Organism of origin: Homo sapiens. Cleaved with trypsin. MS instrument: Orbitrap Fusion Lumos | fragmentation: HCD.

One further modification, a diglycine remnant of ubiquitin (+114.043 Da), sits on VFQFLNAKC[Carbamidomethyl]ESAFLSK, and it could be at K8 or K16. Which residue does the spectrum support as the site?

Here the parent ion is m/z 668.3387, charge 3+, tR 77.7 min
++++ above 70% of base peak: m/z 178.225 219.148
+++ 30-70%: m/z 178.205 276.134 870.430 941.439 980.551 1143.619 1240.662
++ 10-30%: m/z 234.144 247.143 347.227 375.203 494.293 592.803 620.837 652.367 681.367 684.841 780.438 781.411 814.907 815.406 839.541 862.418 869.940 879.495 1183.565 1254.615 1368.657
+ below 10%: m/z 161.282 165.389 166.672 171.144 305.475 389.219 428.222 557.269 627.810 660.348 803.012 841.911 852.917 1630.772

The modification must be on K8, not on K16, to fit y2 at 234.144, y6 at 652.367 and y8 at 941.439. The peptide is VFQFLNAK[GG]C[Carbamidomethyl]ESAFLSK, with the modification on K8.

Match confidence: very high
Ions assigned:
219.148	a2
234.144	y2
247.143	b2
276.134	int(FQ)
347.227	y3
375.203	b3
389.219	int(QFL)
428.222	int(NAK[GG])
494.293	y4
627.810	y10²⁺
652.367	y6
684.841	y11²⁺
781.411	y7
814.907	y13²⁺
815.406	y13²⁺ isotope
869.940	y14-H2O²⁺
870.430	y14-NH3²⁺
941.439	y8
1183.565	y9
1254.615	y10
1368.657	y11